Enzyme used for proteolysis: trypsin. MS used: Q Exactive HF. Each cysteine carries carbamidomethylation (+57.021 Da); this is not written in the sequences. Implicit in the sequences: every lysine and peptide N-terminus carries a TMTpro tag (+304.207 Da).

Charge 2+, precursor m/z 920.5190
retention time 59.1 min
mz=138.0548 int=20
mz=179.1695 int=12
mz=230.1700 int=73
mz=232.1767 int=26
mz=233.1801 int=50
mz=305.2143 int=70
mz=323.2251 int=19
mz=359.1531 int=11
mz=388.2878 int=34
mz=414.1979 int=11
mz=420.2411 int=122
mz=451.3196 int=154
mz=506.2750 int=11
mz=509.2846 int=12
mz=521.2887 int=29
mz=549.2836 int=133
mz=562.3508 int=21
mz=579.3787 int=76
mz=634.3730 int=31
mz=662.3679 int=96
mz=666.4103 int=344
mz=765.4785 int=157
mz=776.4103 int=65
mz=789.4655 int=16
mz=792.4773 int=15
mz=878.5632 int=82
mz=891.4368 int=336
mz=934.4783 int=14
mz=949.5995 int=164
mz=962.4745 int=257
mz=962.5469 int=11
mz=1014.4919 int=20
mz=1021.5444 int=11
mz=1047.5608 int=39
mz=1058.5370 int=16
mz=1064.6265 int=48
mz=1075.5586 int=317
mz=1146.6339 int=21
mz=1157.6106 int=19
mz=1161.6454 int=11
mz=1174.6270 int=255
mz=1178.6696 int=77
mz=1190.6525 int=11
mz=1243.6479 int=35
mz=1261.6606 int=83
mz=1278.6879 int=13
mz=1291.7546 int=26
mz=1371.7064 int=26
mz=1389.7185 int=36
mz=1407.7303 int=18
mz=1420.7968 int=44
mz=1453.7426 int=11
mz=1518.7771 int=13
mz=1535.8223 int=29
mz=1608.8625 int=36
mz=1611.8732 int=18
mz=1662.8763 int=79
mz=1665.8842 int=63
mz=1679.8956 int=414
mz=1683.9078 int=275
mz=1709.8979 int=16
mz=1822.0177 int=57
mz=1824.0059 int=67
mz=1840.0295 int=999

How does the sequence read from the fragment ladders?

The precursor sits at m/z 920.5190 with charge 2+, so the neutral mass is 1839.023 Da.

y series, C-terminal residue first, counted from water plus a proton (19.018):
y1 451.3196: +432.3018 = K(+304.21)
y2 579.3787: +128.0591 = Q
y3 666.4103: +87.0316 = S
y4 765.4785: +99.0682 = V
y5 878.5632: +113.0847 = L/I
y6 949.5995: +71.0363 = A
y7 1064.6265: +115.0270 = D
y8 1178.6696: +114.0431 = N
y9 1291.7546: +113.0850 = L/I
y10 1420.7968: +129.0422 = E
MH+ minus the last y ion: 419.23 = D with the terminal +304.21

Series: b; read from: N-terminus; start: a proton (1.007):
b1 420.2411: +419.2338 = D with the terminal +304.21
b2 549.2836: +129.0425 = E
b3 662.3679: +113.0843 = L/I
b4 776.4103: +114.0424 = N
b5 891.4368: +115.0265 = D
b6 962.4745: +71.0377 = A
b7 1075.5586: +113.0841 = L/I
b8 1174.6270: +99.0684 = V
b9 1261.6606: +87.0336 = S
b10 1389.7185: +128.0579 = Q
Last b -> MH+ - H2O (whole peptide): 432.30 = K(+304.21)

With a calculated mass of 1839.023 Da, DEINDALVSQK is the matched peptide. Caveat: nothing in these steps tells L from I.

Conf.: very strong, 99%
Ion assignments:
1840.0295  prec
666.4103  y3
891.4368  b5
1075.5586  b7
962.4745  b6
1174.6270  b8
949.5995  y6
765.4785  y4
451.3196  y1
549.2836  b2
420.2411  b1
662.3679  b3
1261.6606  b9
878.5632  y5
1178.6696  y8
579.3787  y2
305.2143  intact tag
776.4103  b4
1064.6265  y7
1420.7968  y10
1047.5608  a7
1389.7185  b10
1243.6479  b9-H2O
634.3730  a3
521.2887  a2
1371.7064  b10-H2O
1291.7546  y9
1146.6339  a8
562.3508  y2-NH3
1157.6106  b8-NH3
1058.5370  b7-NH3
934.4783  a6
414.1979  internal INDA
1161.6454  y8-NH3